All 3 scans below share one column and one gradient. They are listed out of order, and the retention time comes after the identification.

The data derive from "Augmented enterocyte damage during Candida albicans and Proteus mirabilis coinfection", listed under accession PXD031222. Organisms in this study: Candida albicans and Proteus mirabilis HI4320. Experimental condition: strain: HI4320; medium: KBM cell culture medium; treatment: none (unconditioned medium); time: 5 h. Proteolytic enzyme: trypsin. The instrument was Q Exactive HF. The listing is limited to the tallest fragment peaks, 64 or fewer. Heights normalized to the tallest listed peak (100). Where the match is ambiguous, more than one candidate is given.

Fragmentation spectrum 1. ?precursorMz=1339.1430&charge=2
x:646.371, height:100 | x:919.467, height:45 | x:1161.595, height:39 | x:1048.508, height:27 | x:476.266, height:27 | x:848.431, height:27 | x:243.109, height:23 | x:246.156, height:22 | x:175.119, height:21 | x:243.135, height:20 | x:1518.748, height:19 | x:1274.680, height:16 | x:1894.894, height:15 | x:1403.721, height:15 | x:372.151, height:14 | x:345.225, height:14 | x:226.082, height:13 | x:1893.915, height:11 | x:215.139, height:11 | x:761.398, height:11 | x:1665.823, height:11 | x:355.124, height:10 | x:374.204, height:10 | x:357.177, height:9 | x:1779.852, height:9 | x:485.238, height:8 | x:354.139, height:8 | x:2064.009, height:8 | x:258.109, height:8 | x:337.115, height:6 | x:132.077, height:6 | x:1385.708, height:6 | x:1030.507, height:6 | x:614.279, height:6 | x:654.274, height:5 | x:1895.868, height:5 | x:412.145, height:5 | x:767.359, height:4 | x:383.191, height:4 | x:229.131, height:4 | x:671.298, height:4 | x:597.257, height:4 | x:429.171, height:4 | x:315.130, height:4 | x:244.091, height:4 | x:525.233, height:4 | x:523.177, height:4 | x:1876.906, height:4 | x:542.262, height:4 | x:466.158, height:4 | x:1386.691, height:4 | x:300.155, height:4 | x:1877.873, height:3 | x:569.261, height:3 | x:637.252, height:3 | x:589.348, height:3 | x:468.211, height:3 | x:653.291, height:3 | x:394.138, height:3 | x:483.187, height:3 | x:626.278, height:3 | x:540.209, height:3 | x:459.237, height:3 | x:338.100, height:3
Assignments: {"y_1": 175.119, "a_2": 215.139, "int. EN-H2O": 226.082, "y_2-NH3": 229.131, "int. NQ": 243.109, "b_2": 243.135, "int. EN": 244.091, "y_2": 246.156, "int. QE": 258.109, "int. EGL": 300.155, "int. QEG": 315.130, "y_3": 345.225, "int. ENQ-H2O": 354.139, "b_3": 357.177, "int. ENQ": 372.151, "int. NQEG": 429.171, "y_4-NH3": 459.237, "b_4-NH3": 468.211, "y_4": 476.266, "b_4": 485.238, "y_5": 589.348, "b_5-NH3": 597.257, "b_5": 614.279, "y_6": 646.371, "b_6-H2O": 653.291, "b_6-NH3": 654.274, "b_6": 671.298, "y_7": 761.398, "b_7-NH3": 767.359, "y_8": 848.431, "y_9": 919.467, "y_10-H2O": 1030.507, "y_10": 1048.508, "y_11": 1161.595, "y_12": 1274.680, "y_13-H2O": 1385.708, "y_13-NH3": 1386.691, "y_13": 1403.721, "y_14": 1518.748, "y_15": 1665.823, "y_16": 1779.852, "y_17": 1893.915, "y_19": 2064.009}
Matches:
1. IENQEGLNNFDEILEASDGIMVAR | 99%
Eluted at 164.5 min

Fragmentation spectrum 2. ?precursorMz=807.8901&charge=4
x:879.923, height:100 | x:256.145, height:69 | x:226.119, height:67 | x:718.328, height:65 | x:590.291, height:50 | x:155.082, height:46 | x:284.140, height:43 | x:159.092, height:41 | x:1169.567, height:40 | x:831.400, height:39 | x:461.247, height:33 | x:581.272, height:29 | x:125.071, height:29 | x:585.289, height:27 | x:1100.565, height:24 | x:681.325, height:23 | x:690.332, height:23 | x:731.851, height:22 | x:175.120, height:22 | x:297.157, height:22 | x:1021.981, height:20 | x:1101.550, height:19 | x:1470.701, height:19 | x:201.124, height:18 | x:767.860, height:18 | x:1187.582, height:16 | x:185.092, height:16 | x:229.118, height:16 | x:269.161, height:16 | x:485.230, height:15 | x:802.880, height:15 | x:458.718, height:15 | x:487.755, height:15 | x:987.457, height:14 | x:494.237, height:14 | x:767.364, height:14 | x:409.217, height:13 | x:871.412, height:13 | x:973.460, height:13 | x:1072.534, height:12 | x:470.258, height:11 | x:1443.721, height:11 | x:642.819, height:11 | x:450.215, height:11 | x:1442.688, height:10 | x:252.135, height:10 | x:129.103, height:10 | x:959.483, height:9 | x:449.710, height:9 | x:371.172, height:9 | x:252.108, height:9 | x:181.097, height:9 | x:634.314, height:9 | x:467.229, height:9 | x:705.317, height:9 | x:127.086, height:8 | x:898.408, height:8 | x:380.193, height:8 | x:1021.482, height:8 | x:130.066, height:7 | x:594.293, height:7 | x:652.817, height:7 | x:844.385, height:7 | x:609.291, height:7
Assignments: {"int. PG-CO": 127.086, "int. PG": 155.082, "imm(W)": 159.092, "y_1": 175.120, "int. SP": 185.092, "a_2": 201.124, "int. PGA": 226.119, "b_2": 229.118, "int. HN": 252.108, "int. PW-CO": 256.145, "int. PW": 284.140, "int. PGAA": 297.157, "int. SPW": 371.172, "b_8-H2O(2+)": 449.710, "b_8-H2O(2+) iso1": 450.215, "b_8(2+)": 458.718, "y_5": 461.247, "b_4": 467.229, "int. PTAIS": 470.258, "b_9-H2O(2+)": 485.230, "y_9(2+)": 487.755, "b_9(2+)": 494.237, "b_5": 581.272, "b_11-H2O(2+)": 585.289, "y_6": 590.291, "b_11(2+)": 594.293, "y_12(2+)": 609.291, "b_12-NH3(2+)": 634.314, "b_12(2+)": 642.819, "y_13(2+)": 652.817, "y_14(2+)": 681.325, "b_21(3+)": 690.332, "y_7": 705.317, "b_6": 718.328, "y_15(2+)": 731.851, "y_16(2+)": 767.364, "y_16(2+) iso1": 767.860, "y_17(2+)": 802.880, "y_18(2+)": 831.400, "y_8-NH3": 844.385, "y_19-NH3(2+)": 871.412, "y_19(2+)": 879.923, "b_8-H2O": 898.408, "b_9": 987.457, "y_21(2+)": 1021.482, "b_10": 1100.565, "b_11-H2O": 1169.567, "b_11": 1187.582, "b_13": 1470.701}
Matches:
1. VETHNHPTAISPWPGAATGSGGEIRDEGATGR | 99%
Eluted at 53.5 min

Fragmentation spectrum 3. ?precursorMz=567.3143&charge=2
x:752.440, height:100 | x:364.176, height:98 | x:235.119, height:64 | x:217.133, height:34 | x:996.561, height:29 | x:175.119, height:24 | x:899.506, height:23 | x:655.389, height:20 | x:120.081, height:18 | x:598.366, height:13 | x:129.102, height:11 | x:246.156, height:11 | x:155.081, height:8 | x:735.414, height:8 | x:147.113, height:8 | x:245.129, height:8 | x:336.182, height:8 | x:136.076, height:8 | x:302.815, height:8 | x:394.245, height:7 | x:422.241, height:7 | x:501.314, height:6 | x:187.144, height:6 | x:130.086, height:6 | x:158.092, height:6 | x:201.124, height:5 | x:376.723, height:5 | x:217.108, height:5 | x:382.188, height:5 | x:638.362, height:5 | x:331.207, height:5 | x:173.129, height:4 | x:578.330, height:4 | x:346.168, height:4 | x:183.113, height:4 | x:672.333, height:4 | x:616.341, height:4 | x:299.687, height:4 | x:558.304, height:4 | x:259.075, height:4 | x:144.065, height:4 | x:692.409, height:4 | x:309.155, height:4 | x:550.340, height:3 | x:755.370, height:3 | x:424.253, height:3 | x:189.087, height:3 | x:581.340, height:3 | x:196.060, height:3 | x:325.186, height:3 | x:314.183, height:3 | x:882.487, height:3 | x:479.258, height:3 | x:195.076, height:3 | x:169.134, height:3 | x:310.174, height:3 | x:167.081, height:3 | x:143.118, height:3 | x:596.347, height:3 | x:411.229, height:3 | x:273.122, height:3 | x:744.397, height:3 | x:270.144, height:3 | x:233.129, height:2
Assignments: {"imm(F)": 120.081, "int. PG": 155.081, "y_1-NH3": 158.092, "y_1": 175.119, "b_2-H2O": 217.108, "int. PF-CO": 217.133, "b_2": 235.119, "int. PF": 245.129, "y_6(2+)": 299.687, "int. PGPG": 309.155, "y_3-NH3": 314.183, "int. GPGL": 325.186, "y_3": 331.207, "b_3-H2O": 364.176, "y_8(2+)": 376.723, "b_3": 382.188, "int. PGPGL": 422.241, "int. PGLGV": 424.253, "int. PGPGLG": 479.258, "y_5": 501.314, "parent-H2O(2+)": 558.304, "y_6-NH3": 581.340, "y_6": 598.366, "y_7-NH3": 638.362, "y_7": 655.389, "y_8-NH3": 735.414, "y_8": 752.440, "y_9-NH3": 882.487, "y_9": 899.506, "y_10": 996.561}
Matches:
1. HPFPGPGLGVR | 99%
Eluted at 42.7 min